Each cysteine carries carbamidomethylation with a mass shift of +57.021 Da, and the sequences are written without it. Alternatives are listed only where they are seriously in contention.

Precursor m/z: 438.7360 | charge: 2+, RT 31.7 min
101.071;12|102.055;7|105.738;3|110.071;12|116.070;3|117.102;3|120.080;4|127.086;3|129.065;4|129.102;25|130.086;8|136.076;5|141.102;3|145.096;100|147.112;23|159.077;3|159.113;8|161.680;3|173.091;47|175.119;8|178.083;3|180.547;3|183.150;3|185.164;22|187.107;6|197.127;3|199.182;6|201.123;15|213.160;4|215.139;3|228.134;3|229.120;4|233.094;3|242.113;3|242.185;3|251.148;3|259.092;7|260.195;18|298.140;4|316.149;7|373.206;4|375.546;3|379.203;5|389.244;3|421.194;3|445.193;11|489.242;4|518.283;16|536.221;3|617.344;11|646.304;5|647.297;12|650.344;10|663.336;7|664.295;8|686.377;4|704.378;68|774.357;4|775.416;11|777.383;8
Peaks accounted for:
m/z 147.11: y1 +K
m/z 260.20: y2 +I
m/z 389.24: y3 +E
m/z 518.28: y4 +E
m/z 617.34: y5 +V
m/z 704.38: y6 +S
m/z 775.42: y7 +A
m/z 173.09: b2 +TA
m/z 129.10: y1-18
m/z 130.09: y1-17
m/z 242.19: y2-18
m/z 686.38: y6-18
m/z 379.20: y7-18(2+)
m/z 242.11: b3-18
m/z 145.10: a2
m/z 159.08: int AS
m/z 159.11: int SV-28
m/z 187.11: int SV
m/z 259.09: int EE
m/z 298.14: int SVE-18
m/z 316.15: int SVE
m/z 445.19: int SVEE
m/z 102.06: immonium E
Candidate: TASVEEIK
Reliability: 99%
Modified residues: none
Elemental formula: C37H65N9O15
Calculated mass: 875.4600 Da
Explained intensity: 66%
Cleavages seen: 7 of 7
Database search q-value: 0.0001
Protein: Phospholipase A-2-activating protein (Plaa, G3HH63)
Residues: 304-311
Taxon: Cricetulus griseus
Order not shown by the fragments: none

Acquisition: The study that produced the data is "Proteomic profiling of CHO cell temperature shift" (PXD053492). Sample source (organism): Cricetulus griseus. Experimental condition: strain: CHO-K1 (monoclonal antibody producing); material: cells; medium: SFM-II; treatment: temperature shift to 31 °C. Proteolysis was carried out with trypsin. Mass spectrometer: Orbitrap Eclipse. Fragmentation method: HCD.